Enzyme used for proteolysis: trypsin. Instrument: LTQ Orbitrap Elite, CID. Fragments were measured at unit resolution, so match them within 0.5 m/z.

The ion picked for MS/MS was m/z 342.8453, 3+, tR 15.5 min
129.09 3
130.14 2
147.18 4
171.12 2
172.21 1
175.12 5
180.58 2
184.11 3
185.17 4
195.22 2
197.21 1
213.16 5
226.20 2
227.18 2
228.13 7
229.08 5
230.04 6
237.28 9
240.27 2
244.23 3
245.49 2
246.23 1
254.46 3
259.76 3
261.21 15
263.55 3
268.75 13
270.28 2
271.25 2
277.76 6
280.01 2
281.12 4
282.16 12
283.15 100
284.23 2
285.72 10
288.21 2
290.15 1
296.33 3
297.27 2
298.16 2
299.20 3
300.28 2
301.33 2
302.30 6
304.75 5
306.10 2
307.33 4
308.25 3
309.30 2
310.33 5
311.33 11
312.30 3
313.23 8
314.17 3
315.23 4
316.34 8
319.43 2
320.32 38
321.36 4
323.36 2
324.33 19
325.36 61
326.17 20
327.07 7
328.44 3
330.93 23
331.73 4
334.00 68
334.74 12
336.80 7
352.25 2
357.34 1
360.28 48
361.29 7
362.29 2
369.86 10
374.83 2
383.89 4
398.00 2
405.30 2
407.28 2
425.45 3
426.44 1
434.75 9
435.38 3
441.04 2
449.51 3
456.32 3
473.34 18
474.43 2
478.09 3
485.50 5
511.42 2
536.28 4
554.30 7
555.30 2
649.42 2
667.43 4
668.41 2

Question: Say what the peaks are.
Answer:
y1 147.18
y4^2 237.28
y2 261.21
b5-H2O^2 268.75
b6-H2O^2 325.36
b6^2 334.00
y3 360.28
y3 isotope 361.29
y7^2 434.75
y4 473.34
y4 isotope 474.43
b5 554.30
b5 isotope 555.30
b6 667.43
b6 isotope 668.41

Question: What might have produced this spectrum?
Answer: {"GTHEELVNK": 0.99}

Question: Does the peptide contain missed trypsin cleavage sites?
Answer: No, none.

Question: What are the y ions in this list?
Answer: y1, y2, y3, y4 and y7.

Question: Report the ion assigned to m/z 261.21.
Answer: The peak at m/z 261.21 is y2: the last 2 residues (NK), charge 1+.